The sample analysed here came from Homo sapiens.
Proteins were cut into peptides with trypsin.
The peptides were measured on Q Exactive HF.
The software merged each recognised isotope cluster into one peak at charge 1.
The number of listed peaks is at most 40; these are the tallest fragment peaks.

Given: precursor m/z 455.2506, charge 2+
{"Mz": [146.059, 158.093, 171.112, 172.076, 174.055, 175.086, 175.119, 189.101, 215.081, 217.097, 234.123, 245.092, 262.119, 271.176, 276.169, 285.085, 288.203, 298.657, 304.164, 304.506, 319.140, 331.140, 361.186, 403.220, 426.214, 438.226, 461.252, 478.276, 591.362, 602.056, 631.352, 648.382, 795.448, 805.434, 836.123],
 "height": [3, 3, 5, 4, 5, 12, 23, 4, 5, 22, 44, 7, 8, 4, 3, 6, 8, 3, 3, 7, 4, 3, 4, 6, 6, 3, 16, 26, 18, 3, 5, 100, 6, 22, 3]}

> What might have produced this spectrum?
NFGIW[+3.9949]LR (confidence 90%)

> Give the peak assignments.
  648.382 y5
  234.123 a2
  478.276 y3
  175.119 y1
  591.362 y4
  461.252 y3-NH3
  288.203 y2
  262.119 b2
  245.092 b2-NH3
  795.448 y6
  171.112 internal GI
  631.352 y5-NH3
  361.186 internal GIW[+3.9949]
  271.176 y2-NH3
  319.140 b3
  304.164 internal IW[+3.9949]
  158.093 y1-NH3
  276.169 internal IW[+3.9949]-CO

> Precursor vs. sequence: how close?
theoretical_mz=455.2507; error=-0.2 ppm.

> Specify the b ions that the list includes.
b2 and b3.

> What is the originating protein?
Large ribosomal subunit protein eL20 (RPL18A, Q02543), residues 77 to 83.

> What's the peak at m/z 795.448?
Ion y6 is the peak at m/z 795.448: the last 6 residues (FGIWLR), charge 1+.